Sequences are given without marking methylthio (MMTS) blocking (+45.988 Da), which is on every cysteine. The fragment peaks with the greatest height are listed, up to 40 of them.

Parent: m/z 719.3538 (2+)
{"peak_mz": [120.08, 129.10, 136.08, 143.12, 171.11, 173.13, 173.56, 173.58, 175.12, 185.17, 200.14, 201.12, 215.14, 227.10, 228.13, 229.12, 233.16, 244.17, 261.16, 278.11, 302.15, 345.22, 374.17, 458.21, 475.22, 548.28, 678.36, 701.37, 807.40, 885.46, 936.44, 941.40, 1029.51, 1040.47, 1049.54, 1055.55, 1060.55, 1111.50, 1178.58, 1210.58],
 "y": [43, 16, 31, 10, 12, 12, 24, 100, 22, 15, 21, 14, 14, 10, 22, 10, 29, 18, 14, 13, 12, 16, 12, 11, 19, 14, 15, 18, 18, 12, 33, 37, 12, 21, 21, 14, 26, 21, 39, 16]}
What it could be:
- NIVAVGAGFCDGLR: 0.90
Precursor mass error: +1.8 ppm; Share of listed intensity explained: 26%; Backbone bonds with an ion: 6 of 13
Peak annotations: 175.12 y1, 345.22 y3, 941.40 y9, 1040.47 y10, 1111.50 y11, 1210.58 y12, 228.13 b2, 200.14 a2, 120.08 imm. F

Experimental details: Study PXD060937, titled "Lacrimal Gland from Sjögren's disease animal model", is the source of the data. This sample is of Mus musculus origin. Lacrimal glands lysed in 8 M urea buffer, sonicated; 200 µg protein digested with trypsin/Lys-C on S-Trap; nanoLC (C18, 120 min gradient) on Orbitrap Fusion, DDA top-20 HCD, label-free quantitation. Experimental condition: material: lacrimal gland; strain: NOR/LtJ (NOD-derived); health: Sjögren's disease model (dry eye); time: 38 weeks of age; extract: urea lysate, S-Trap tryptic digest. Proteolysis: trypsin. Instrument and fragmentation method: Orbitrap Fusion ETD, HCD.